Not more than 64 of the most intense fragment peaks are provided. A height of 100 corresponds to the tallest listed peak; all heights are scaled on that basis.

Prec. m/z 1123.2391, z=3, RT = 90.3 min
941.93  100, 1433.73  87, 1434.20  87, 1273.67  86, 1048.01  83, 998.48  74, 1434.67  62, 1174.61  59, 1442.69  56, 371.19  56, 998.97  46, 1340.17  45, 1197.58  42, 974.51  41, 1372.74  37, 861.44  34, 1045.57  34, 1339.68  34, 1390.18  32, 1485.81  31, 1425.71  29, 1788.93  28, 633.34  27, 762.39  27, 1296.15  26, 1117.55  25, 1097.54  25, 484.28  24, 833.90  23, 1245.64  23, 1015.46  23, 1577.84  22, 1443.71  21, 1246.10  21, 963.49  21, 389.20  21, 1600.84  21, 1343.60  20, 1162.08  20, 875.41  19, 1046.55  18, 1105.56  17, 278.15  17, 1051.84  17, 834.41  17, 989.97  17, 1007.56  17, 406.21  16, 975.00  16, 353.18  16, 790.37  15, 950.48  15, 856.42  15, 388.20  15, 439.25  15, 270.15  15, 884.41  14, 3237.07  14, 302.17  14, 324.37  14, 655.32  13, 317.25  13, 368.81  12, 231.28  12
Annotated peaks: y2 (278.15), y3 (406.21), y5 (633.34), y6 (762.39), y7 (861.44), y9 (1045.57), y10 (1174.61), y11 (1273.67), y12 (1372.74), y13 (1485.81), y14 (1600.84), y16 (1788.93), y17 2+ (963.49), y23 2+ (1245.64), y24 2+ (1296.15), y25 2+ (1339.68), y26 2+ (1390.18), y27 2+ (1433.73), b3 (302.17), b4 (389.20), b10 (1015.46), b15 (1442.69), b16 2+ (790.37), b17 2+ (833.90), b18 2+ (884.41), b19 2+ (941.93), b20 2+ (998.48), b21 2+ (1048.01), b22 2+ (1097.54), b23 2+ (1162.08), b24 2+ (1197.58), b4-H2O (371.19), b5-H2O (484.28), b18-H2O 2+ (875.41), prec-NH3 3+ (1117.55)
Putative IDs:
#1 TLSSISTSTDAASVVHSTDLVVEAIVENLQMK + a sodium ion in place of a proton (+21.982 Da) (site open): 90%
Neutral mass: 3366.695 Da

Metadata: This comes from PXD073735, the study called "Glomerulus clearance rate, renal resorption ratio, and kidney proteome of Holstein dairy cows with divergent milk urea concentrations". Source organism: Bos taurus. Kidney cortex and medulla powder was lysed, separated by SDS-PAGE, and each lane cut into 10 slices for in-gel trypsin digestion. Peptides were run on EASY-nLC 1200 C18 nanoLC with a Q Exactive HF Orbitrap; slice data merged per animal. Experimental condition: strain: German Holstein; material: kidney cortex and medulla; medium: total mixed ration, 15% crude protein. Protein cleavage by trypsin. MS/MS acquired on Q Exactive HF.